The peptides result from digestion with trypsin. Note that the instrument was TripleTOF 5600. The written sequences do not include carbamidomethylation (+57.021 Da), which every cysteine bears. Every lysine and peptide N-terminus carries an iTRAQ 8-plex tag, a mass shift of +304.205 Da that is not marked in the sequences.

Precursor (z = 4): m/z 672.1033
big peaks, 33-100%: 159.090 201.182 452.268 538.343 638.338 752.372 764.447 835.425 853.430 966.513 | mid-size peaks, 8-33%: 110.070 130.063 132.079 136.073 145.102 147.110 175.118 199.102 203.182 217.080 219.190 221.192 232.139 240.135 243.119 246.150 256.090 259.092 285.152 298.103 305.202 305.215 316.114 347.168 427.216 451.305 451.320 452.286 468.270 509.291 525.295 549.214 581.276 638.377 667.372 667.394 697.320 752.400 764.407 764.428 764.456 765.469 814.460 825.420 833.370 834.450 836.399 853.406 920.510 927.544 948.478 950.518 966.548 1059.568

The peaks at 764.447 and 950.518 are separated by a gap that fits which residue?
Observed 186.071, residue mass 186.079, matched to tryptophan (W).

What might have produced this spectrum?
{"FGENTIIGNIDTGVWPESK": "99%"}

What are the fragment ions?
- imm. W, 159.090
- y4+, 764.447
- b5-H2O+, 835.425
- y2+, 538.343
- b5+, 853.430
- b3+, 638.338
- b6+, 966.513
- y6++, 525.295
- b4+, 752.400
- y5+, 950.518
- y1+, 451.320
- b2+, 509.291
- IGN internal, 285.152
- b1+, 452.286
- b5-NH3+, 836.399
- y3+, 667.394

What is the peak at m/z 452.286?
The peak at m/z 452.286 belongs to b1+, i.e. the first residue (F), charge 1+.

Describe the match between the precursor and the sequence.
Calculated m/z 672.1141 implies an error of -16.0 ppm.